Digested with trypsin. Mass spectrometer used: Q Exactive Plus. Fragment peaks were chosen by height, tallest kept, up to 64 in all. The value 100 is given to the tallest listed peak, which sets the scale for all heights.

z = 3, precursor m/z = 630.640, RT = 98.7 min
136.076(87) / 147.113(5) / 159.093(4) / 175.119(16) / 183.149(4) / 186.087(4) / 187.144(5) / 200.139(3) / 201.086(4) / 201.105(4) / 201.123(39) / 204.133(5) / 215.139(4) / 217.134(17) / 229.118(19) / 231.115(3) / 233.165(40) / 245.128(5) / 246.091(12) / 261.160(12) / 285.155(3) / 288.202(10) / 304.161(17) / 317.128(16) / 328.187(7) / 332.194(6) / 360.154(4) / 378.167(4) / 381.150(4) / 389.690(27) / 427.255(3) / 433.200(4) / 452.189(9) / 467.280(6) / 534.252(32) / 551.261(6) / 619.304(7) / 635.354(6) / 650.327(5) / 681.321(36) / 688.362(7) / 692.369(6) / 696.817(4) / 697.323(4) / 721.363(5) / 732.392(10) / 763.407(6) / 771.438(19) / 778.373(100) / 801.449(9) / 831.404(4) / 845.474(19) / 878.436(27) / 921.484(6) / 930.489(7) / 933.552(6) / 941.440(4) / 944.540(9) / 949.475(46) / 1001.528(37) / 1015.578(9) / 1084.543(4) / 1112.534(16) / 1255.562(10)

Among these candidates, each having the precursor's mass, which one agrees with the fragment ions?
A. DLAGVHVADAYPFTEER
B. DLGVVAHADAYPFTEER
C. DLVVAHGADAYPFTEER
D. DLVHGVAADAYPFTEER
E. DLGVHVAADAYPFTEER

C. The number of matched b and y ions is 15 for A, 15 for B, 20 for C, 16 for D and 15 for E.

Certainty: 99%
Peak identities:
136.076: Imm-Y
175.119: y1
201.123: a2
217.134: int(PF-CO)
229.118: b2
245.128: int(PF)
304.161: y2
328.187: b3
360.154: int(FTE-H2O)
378.167: int(FTE)
381.150: int(HGAD)
389.690: y6++
427.255: b4
433.200: y3
534.252: y4
635.354: b6
681.321: y5
692.369: b7
696.817: y12++
697.323: y12++ iso1
763.407: b8
778.373: y6
831.404: y15++
878.436: b9
921.484: a10
941.440: y7
949.475: b10
1084.543: a11
1112.534: b11
1255.562: y11